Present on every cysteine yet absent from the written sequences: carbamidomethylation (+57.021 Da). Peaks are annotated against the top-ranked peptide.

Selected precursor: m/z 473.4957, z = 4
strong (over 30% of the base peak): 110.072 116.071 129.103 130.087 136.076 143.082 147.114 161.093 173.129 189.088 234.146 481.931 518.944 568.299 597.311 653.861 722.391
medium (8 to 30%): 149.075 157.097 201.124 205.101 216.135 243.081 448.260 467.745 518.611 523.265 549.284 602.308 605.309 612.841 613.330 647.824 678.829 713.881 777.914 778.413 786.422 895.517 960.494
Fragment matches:
ion	m/z
y1 +K	147.11
y2 +S	234.15
y11++	653.86
y12++ +H	722.39
y12+++	481.93
y13++ +Q	786.42
y14+++ +M	568.30
b2 +ST	189.09
y1-H2O	129.10
y1-NH3	130.09
y2-H2O	216.14
y12-NH3++	713.88
y13-NH3++	777.91
a2	161.09
LS-CO internal	173.13
LS internal	201.12
imm(H)	110.07
imm(Y)	136.08
y13-NH3++ isotope	778.41
Proposed sequence: STMQHLNDRLANYLSK
Confidence: 0.90
Elemental formula: C80H131N25O26S; Monoisotopic mass: 1889.9418 Da; Error: +6.3 ppm; Share of listed intensity explained: 58%; Bond coverage: 6 of 15; Organism: Pogona vitticeps; Order not shown by the fragments: S1-T2, L6-L14

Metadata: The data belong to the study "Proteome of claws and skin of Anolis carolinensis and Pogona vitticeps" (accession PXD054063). Species listed for the study: Anolis carolinensis and Pogona vitticeps. Tissue lysed in urea/thiourea/CHAPSO/DTT at 70 °C, homogenized, reduced, alkylated, SP3 bead cleanup, trypsin/LysC digestion, SPE; nano-LC Ultimate 3000 with Orbitrap Exploris 480 and FAIMS. The sample: material: back skin. Digested with trypsin. For these measurements the instrument was Orbitrap Exploris 480 and fragmentation was done by HCD.